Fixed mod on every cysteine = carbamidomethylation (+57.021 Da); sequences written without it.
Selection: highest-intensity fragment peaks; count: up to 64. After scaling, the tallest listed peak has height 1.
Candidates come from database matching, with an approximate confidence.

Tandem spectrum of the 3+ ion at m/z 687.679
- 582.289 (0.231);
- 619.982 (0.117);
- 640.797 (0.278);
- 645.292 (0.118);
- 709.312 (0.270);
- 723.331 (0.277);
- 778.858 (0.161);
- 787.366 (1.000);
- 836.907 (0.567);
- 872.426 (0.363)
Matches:
  FGLAVGVHN(deam)EEGRDEFRK: tentative, 50%
  other: tentative, 50%
Peak labels: 787.366 y13²⁺, 836.907 y14²⁺, 872.426 y15²⁺, 640.797 y10²⁺, 778.858 y13-NH3²⁺

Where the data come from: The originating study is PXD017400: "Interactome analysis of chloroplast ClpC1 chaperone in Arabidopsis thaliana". organism=Arabidopsis thaliana. Conditions of this sample: material: rosette leaf, StrepTactin affinity eluate. Digestion: trypsin. For these measurements the instrument was Q Exactive.